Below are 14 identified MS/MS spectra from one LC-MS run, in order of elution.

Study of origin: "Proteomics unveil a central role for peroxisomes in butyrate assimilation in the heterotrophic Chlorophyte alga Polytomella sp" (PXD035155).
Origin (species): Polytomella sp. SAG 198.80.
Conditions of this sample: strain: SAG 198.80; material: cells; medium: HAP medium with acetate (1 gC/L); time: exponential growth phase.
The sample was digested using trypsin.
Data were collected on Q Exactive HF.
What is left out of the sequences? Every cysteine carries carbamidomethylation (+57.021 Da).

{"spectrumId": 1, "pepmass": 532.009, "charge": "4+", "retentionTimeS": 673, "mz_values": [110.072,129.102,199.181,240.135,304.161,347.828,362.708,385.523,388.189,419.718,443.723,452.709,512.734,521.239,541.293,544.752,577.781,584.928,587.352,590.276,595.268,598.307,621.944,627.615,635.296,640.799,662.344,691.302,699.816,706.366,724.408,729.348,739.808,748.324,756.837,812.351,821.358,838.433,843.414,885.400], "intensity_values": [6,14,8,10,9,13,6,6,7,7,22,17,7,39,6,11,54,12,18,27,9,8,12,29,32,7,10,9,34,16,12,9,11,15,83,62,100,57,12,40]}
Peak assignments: 304.16 (y2 +ER), 388.19 (y6++), 452.71 (y7++ +E), 521.24 (y8++ +H), 347.83 (y8+++), 577.78 (y9++ +L), 385.52 (y9+++), 635.30 (y10++ +D), 699.82 (y11++ +E), 756.84 (y12++ +N), 821.36 (y13++ +E), 885.40 (y14++ +K), 691.30 (y11-NH3++), 748.32 (y12-NH3++), 812.35 (y13-H2O++), 838.43 (b7-H2O), 419.72 (b7-H2O++), 199.18 (a2), 110.07 (Imm-H)
First choice: LLEKENEDLHEADREER (0.99)
Elemental formula: C87H141N27O35
Theoretical neutral mass: 2124.0083 Da
Matched intensity: 69%
Residues whose order the peaks leave open: L1-E3, A12-E15, E16-R17

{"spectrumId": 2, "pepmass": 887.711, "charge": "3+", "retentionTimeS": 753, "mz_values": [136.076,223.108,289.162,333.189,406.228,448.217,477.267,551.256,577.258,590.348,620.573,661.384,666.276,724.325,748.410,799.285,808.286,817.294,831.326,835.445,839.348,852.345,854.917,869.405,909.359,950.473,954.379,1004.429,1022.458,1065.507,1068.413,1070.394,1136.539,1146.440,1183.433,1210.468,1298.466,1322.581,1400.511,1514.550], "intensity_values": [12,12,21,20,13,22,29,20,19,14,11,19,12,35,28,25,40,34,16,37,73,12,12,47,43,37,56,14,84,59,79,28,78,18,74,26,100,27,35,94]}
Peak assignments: 406.23 (y4), 477.27 (y5 +A), 590.35 (y6 +L), 661.38 (y7 +A), 748.41 (y8 +S), 835.45 (y9 +S), 950.47 (y10 +D), 1065.51 (y11 +D), 1136.54 (y12 +A), 1210.47 (b10), 223.11 (a2), 136.08 (Imm-Y)
First choice: YSGEEEEKEEEGEADDSSALAATSK (0.90)
Elemental formula: C107H165N27O52
Theoretical neutral mass: 2660.1097 Da
Matched intensity: 25%
Residues whose order the peaks leave open: Y1-E10, E11-E13, A22-K25

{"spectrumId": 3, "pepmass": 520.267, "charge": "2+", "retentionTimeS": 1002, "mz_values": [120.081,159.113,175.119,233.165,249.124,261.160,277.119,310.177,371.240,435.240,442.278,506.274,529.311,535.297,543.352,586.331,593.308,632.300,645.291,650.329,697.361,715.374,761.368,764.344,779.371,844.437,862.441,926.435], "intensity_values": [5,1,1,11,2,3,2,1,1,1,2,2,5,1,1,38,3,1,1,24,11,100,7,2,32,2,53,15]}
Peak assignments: 175.12 (y1 +R), 435.24 (y3 +LM(+15.99)), 506.27 (y4 +A), 593.31 (y5 +S), 650.33 (y6 +G), 779.37 (y7 +E), 926.44 (y8 +F), 261.16 (b2 +IF), 371.24 (y3-CH4SO), 442.28 (y4-CH4SO), 529.31 (y5-CH4SO), 586.33 (y6-CH4SO), 715.37 (y7-CH4SO), 761.37 (y7-H2O), 862.44 (y8-CH4SO), 233.17 (a2), 120.08 (Imm-F)
First choice: IFEGSALM(+15.99)R (0.99)
Elemental formula: C45H74N12O14S
Theoretical neutral mass: 1038.5168 Da
Matched intensity: 92%
Residues whose order the peaks leave open: L7-M8

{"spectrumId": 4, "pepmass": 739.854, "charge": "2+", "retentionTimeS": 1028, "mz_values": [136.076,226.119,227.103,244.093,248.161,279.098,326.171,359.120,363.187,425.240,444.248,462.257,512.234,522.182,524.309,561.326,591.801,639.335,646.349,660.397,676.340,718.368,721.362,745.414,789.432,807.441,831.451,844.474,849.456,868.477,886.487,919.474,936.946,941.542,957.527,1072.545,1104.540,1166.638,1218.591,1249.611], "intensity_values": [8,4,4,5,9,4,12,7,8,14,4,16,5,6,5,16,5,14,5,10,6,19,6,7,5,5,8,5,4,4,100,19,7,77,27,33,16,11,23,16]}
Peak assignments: 248.16 (y2 +TK), 363.19 (y3 +D), 462.26 (y4 +V), 561.33 (y5 +V), 660.40 (y6 +V), 789.43 (y7 +E), 886.49 (y8 +P), 957.53 (y9 +A), 1072.55 (y10 +D), 279.10 (b2 +YD), 522.18 (b4 +QD), 444.25 (y4-H2O), 868.48 (y8-H2O), 591.80 (y11-H2O++), 227.10 (int(PE)), 244.09 (int(DQ)), 326.17 (int(PEV)), 359.12 (int(DQD)), 425.24 (int(PEVV)), 524.31 (int(PEVVV)), 639.34 (int(PEVVVD)), 136.08 (Imm-Y)
First choice: YDQDAPEVVVDTK (0.99)
Elemental formula: C64H99N15O25
Theoretical neutral mass: 1477.6937 Da
Matched intensity: 56%
Residues whose order the peaks leave open: Y1-D2, T12-K13

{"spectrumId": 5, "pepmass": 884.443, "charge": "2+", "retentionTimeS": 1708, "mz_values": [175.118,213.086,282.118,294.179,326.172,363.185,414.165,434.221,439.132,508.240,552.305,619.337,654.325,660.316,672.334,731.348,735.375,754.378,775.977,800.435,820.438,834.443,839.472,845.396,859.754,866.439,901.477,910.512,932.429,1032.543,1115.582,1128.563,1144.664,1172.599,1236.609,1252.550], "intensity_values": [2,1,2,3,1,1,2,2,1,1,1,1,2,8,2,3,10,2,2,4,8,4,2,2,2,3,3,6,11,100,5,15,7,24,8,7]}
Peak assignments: 175.12 (y1 +R), 363.19 (y3 +GM), 434.22 (y4 +A), 735.38 (y7 +TTV), 834.44 (y8 +V), 1032.54 (y10 +PT), 1236.61 (y12 +GM(+15.99)), 1115.58 (y11-CH4SO), 1172.60 (y12-CH4SO), 672.33 (b7-CH4SO), 439.13 (int(SM(+15.99)GM(+15.99)))
First choice: LALSM(+15.99)GM(+15.99)PTVTTVAGMR (0.90)
Elemental formula: C73H130N20O24S3
Theoretical neutral mass: 1766.8729 Da
Matched intensity: 61%
Residues whose order the peaks leave open: L1-M5, G6-M7, P8-T9, T11-V13, G15-M16

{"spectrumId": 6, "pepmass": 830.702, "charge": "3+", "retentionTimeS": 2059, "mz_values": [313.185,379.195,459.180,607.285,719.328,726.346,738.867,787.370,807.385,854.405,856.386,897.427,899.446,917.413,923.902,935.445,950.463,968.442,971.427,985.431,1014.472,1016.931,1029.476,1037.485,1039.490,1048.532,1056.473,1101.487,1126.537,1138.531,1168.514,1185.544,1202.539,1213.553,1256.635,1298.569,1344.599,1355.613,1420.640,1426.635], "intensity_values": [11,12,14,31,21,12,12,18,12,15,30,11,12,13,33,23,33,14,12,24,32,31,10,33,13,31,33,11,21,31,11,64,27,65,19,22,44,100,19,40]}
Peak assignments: 459.18 (y4), 719.33 (y6 +FI), 856.39 (y7 +H), 985.43 (y8 +E), 1056.47 (y9 +A), 1298.57 (y11 +LE), 1355.61 (y12 +G), 1426.64 (y13 +A), 313.19 (b3 +QAI), 917.41 (b10)
First choice: QAITAAGSGCM(+15.99)AGLEAEHFISSHE (0.90)
Elemental formula: C103H160N30O38S2
Theoretical neutral mass: 2489.0951 Da
Matched intensity: 30%
Residues whose order the peaks leave open: Q1-I3, T4-C10, L14-E15, F19-I20, S21-E24

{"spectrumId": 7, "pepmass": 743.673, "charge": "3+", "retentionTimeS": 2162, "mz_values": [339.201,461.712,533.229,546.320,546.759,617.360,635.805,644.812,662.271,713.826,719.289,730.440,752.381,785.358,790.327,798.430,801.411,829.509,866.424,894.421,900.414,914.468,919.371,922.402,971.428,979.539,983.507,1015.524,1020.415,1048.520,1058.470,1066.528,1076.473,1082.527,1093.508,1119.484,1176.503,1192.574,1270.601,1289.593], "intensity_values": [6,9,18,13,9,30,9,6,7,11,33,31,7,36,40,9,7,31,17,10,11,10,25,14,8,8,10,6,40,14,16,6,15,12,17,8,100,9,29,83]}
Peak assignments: 533.23 (y5), 662.27 (y6 +E), 719.29 (y7 +G), 790.33 (y8 +A), 919.37 (y9 +E), 1020.42 (y10 +T), 1119.48 (y11 +V), 1176.50 (y12 +G), 1289.59 (y13 +L), 713.83 (y14++ +H), 785.36 (b6-H2O), 461.71 (b7-H2O++), 1093.51 (b9-NH3), 546.76 (b9-H2O++), 1192.57 (b10-NH3)
First choice: QWDYPLHLGVTEAGEGEDGR (0.99)
Elemental formula: C97H141N27O34
Theoretical neutral mass: 2228.0134 Da
Matched intensity: 57%
Residues whose order the peaks leave open: Q1-L6, G16-R20
Apparently also in the isolation window: VLTDEKEVTADSIVIATGAVAK [z=3] - 546.32 (y6), 617.36 (y7), 730.44 (y8), 829.51 (y9), 1015.52 (b9)

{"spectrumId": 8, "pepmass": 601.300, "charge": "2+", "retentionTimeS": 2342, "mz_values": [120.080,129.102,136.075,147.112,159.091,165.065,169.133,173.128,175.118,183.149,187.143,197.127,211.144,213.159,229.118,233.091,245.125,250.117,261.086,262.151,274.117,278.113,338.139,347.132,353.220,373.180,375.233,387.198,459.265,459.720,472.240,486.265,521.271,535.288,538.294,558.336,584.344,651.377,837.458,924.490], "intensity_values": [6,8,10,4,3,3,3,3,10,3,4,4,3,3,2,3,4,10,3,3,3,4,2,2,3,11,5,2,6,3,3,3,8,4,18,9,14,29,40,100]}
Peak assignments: 175.12 (y1 +R), 262.15 (y2 +S), 375.23 (y3 +L), 538.29 (y4 +Y), 651.38 (y5 +L), 837.46 (y6 +W), 924.49 (y7 +S), 278.11 (b2 +NY), 245.13 (y2-NH3), 521.27 (y4-NH3), 261.09 (b2-NH3), 347.13 (b3-H2O), 250.12 (a2), 274.12 (int(SW)), 387.20 (int(SWL)), 136.08 (Imm-Y), 159.09 (Imm-W)
First choice: NYSWLYLSR (0.99)
Elemental formula: C57H80N14O15
Theoretical neutral mass: 1200.5928 Da
Matched intensity: 70%
Residues whose order the peaks leave open: N1-Y2

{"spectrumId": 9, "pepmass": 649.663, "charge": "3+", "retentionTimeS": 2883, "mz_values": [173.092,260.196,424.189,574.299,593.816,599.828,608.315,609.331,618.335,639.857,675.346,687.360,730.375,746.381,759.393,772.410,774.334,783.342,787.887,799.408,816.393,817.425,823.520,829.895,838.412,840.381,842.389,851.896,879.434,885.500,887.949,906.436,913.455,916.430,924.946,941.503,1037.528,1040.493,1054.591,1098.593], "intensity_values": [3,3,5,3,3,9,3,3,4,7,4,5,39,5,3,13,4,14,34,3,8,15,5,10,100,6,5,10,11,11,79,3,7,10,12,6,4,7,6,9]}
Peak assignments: 730.38 (y11++), 787.89 (y12++ +D), 838.41 (y13++ +T), 887.95 (y14++ +V), 173.09 (b2 +TA), 829.90 (y13-NH3++), 879.43 (y14-NH3++)
First choice: TAVTDSFSHLWEELRR (0.90)
Elemental formula: C86H131N25O27
Theoretical neutral mass: 1945.9646 Da
Matched intensity: 56%
Residues whose order the peaks leave open: T1-A2, S6-R16

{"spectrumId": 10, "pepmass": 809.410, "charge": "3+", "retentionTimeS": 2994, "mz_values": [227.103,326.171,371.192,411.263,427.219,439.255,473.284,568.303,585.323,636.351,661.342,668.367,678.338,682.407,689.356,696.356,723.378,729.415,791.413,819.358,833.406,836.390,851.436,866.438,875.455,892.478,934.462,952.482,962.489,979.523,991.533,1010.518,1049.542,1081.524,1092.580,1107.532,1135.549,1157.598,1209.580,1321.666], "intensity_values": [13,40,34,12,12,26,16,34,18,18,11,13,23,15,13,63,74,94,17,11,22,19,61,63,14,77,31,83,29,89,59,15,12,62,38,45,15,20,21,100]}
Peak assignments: 473.28 (y4), 636.35 (y5 +Y), 723.38 (y6 +S), 851.44 (y7 +Q), 952.48 (y8 +T), 1081.52 (y9 +E), 1209.58 (y10 +Q), 682.41 (b7), 934.46 (y8-H2O)
First choice: LGGIVELVGESYQETQSYAVQR (0.90)
Elemental formula: C106H168N28O37
Theoretical neutral mass: 2425.2125 Da
Matched intensity: 27%
Residues whose order the peaks leave open: L1-L7, V8-Y12, A19-R22

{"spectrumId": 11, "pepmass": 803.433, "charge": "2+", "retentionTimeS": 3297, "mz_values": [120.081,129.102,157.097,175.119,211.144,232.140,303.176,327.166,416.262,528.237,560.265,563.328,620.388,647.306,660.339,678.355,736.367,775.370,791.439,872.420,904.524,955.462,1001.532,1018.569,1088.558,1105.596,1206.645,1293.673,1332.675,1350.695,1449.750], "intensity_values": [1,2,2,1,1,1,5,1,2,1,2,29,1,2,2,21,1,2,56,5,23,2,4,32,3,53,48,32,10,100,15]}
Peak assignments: 175.12 (y1 +R), 232.14 (y2 +G), 303.18 (y3 +A), 416.26 (y4 +I), 563.33 (y5 +F), 678.36 (y6 +D), 791.44 (y7 +L), 904.52 (y8 +I), 1018.57 (y9 +N), 1105.60 (y10 +S), 1206.65 (y11 +T), 1293.67 (y12 +S), 1350.70 (y13 +G), 157.10 (b2 +GV), 660.34 (y6-H2O), 1001.53 (y9-NH3), 1332.68 (y13-H2O), 129.10 (a2), 120.08 (Imm-F)
First choice: GVVGSTSNILDFIAGR (0.99)
Elemental formula: C70H116N20O23
Theoretical neutral mass: 1604.8522 Da
Matched intensity: 92%
Residues whose order the peaks leave open: G1-V2

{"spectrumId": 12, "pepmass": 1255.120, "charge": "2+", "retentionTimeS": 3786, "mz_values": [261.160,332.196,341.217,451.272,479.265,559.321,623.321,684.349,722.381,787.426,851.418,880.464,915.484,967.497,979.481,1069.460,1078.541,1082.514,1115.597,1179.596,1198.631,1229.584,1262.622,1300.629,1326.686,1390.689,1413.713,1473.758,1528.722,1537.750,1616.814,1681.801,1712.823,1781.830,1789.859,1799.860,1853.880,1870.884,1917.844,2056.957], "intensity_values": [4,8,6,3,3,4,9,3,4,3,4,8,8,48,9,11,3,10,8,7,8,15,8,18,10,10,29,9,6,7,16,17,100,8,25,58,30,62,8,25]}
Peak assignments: 623.32 (y5), 722.38 (y6 +V), 851.42 (y7 +E), 979.48 (y8 +Q), 1078.54 (y9 +V), 1179.60 (y10 +T), 1917.84 (y17), 261.16 (b2 +LF), 332.20 (b3 +A), 479.27 (b4 +F), 787.43 (y7-CH4SO), 915.48 (y8-CH4SO), 1115.60 (y10-CH4SO), 1390.69 (y12-CH4SO), 1537.75 (y13-CH4SO), 1681.80 (y15-CH4SO), 2056.96 (b19-H2O)
First choice: LFAFIGDGSFQM(+15.99)TVQEVSTM(+15.99)LR (0.90)
Elemental formula: C111H173N27O35S2
Theoretical neutral mass: 2508.2029 Da
Matched intensity: 22%
Residues whose order the peaks leave open: L1-F2, G6-M12, S18-R22

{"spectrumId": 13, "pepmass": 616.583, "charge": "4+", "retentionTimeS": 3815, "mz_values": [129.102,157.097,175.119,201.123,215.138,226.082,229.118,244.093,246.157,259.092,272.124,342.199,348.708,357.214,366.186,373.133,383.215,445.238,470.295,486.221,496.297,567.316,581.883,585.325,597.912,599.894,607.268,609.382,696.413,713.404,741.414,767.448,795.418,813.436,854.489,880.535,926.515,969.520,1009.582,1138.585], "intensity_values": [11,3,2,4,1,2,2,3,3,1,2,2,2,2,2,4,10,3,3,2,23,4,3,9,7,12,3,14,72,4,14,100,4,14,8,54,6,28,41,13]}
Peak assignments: 175.12 (y1 +R), 246.16 (y2 +A), 383.22 (y3 +H), 496.30 (y4 +L), 609.38 (y5 +L), 696.41 (y6 +S), 348.71 (y6++), 767.45 (y7 +A), 880.54 (y8 +L), 1009.58 (y9 +E), 157.10 (b2 +GV), 272.12 (b3 +D), 741.41 (b7), 854.49 (b8 +L), 969.52 (b9 +D), 366.19 (y3-NH3), 129.10 (a2), 201.12 (int(SL)), 226.08 (int(EN-H2O)), 229.12 (int(DL)), 244.09 (int(EN)), 259.09 (int(EE)), 342.20 (int(LLD)), 357.21 (int(LDK)), 373.13 (int(ENE)), 470.30 (int(LDKL)), 486.22 (int(LENE))
First choice: GVDLDKLLDLENEELASLLHAR (0.99)
Elemental formula: C107H179N29O37
Theoretical neutral mass: 2462.3017 Da
Matched intensity: 83%
Residues whose order the peaks leave open: G1-V2, L4-L7, L10-E13

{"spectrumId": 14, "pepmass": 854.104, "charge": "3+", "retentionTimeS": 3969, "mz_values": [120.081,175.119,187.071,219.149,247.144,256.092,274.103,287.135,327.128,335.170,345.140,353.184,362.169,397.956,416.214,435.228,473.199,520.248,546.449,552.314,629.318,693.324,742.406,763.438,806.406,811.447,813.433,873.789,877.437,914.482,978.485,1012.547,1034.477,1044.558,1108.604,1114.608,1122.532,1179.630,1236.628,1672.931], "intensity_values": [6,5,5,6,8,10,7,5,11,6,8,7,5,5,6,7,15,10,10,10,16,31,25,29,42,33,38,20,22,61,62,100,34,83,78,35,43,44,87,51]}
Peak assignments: 175.12 (y1 +R), 693.32 (y5), 806.41 (y6 +L), 877.44 (y7 +A), 978.49 (y8 +T), 1044.56 (y19++), 187.07 (b2 +DA), 274.10 (b3 +S), 345.14 (b4 +A), 473.20 (b5 +Q), 1122.53 (b12), 742.41 (y6-CH4SO), 1114.61 (y10-CH4SO), 256.09 (b3-H2O), 327.13 (b4-H2O), 287.14 (int(SAQ)), 353.18 (int(PPSA)), 120.08 (Imm-F)
First choice: DASAQPPSAPSLIFSLTALEEM(+15.99)LR (0.90)
Elemental formula: C112H182N28O38S
Theoretical neutral mass: 2559.2891 Da
Matched intensity: 39%
Residues whose order the peaks leave open: D1-A2, P6-L12, I13-L16, E20-L23